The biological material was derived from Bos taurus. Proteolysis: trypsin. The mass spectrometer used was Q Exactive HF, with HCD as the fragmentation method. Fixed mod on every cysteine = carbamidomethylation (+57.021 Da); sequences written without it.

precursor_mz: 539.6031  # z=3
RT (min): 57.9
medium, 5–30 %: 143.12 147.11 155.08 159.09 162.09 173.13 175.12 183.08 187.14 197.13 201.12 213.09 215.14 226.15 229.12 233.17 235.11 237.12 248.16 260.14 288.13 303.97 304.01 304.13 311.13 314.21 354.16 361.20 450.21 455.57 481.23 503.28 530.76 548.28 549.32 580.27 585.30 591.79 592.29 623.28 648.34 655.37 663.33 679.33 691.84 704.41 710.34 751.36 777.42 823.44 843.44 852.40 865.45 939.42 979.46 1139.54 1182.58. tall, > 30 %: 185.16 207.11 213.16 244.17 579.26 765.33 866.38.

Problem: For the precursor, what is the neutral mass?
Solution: The calculation (m/z − 1.00728) × 3 returns 1615.787 Da.

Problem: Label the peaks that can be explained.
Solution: 147.11 y1 +K, 244.17 y2 +P, 710.34 y6, 823.44 y7 +I, 548.28 y10++ +GSQ, 1182.58 y11 +S, 591.79 y11++, 648.34 y12++ +L, 691.84 y13++ +S, 235.11 b2 +SF, 226.15 y2-H2O, 304.13 b3-H2O, 207.11 a2, 592.29 y11++ 13C

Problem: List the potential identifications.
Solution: SFSLSGSQIDDHVPK
Reliability: secure, 99%

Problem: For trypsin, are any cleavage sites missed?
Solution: None were missed.

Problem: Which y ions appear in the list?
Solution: y1, y2, y6, y7, y10, y11, y12 and y13.